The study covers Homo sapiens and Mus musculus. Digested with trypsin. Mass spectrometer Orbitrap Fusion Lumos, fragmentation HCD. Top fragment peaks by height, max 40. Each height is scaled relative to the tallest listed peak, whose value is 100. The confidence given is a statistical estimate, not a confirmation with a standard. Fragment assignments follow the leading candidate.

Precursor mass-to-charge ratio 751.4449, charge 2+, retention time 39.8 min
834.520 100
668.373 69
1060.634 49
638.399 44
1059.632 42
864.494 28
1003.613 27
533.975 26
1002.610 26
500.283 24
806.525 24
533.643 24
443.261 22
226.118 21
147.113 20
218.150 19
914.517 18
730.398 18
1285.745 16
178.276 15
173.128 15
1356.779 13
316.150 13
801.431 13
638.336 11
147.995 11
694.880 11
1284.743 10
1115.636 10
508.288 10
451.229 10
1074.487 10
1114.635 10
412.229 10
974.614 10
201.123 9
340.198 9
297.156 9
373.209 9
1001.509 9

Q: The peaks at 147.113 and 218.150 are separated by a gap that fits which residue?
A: A residue mass of 71.037, that of alanine (A), matches the observed gap of 71.037.

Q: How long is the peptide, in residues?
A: Peptide length = 15 residues.

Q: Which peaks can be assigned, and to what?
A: 834.52 b8, 668.37 y7, 1060.63 b11 13C, 638.40 b6, 1059.63 b11, 864.49 y9, 1003.61 b10 13C, 1002.61 b10, 500.28 y5, 806.53 a8, 443.26 y4, 226.12 internal-PQ, 147.11 y1, 218.15 y2, 1285.75 b13 13C, 1284.74 b13, 508.29 b5-NH3, 451.23 internal-PAGPQ, 412.23 b4, 974.61 a10, 201.12 y2-NH3, 297.16 internal-PQA

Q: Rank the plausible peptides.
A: (+42.01)-AAARLLPVPAGPQAK
Estimated probability: 99%

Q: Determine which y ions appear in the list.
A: y1, y2, y4, y5, y7 and y9.

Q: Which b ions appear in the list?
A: b4, b6, b8, b10, b11 and b13.